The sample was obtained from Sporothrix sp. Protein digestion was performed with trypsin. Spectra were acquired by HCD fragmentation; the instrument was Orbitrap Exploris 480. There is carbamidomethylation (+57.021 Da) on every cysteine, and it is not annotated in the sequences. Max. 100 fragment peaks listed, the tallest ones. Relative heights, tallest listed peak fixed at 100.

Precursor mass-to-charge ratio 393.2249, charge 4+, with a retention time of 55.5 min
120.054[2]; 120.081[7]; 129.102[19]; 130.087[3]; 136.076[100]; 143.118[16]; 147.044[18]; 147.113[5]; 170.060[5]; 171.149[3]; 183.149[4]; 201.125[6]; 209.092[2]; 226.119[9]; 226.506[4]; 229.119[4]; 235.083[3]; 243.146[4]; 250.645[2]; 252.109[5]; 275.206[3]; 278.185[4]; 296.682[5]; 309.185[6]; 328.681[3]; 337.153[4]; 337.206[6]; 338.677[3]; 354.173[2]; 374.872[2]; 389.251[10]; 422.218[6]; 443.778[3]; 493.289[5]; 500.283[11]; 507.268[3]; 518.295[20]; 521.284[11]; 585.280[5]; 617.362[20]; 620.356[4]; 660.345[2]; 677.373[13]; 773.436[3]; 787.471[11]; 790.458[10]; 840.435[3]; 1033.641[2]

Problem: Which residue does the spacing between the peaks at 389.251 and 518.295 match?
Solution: They sit 129.044 apart, and that matches glutamate (E) (residue mass 129.043).

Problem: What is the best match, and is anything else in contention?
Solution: YGLNHVVGLVENKK
Reliability: 99%

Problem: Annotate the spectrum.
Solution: 147.113 y(1), 275.206 y(2), 389.251 y(3), 518.295 y(4), 617.362 y(5), 309.185 y(5)(2+), 787.471 y(7), 443.778 y(8)(2+), 585.280 b(5), 840.435 b(8), 129.102 y(1)-18, 130.087 y(1)-17, 500.283 y(4)-18, 250.645 y(4)-18(2+), 201.125 int VE-28, 229.119 int VE, 243.146 int NK, 252.109 int NH, 422.218 int GLNH, 136.076 Imm-Y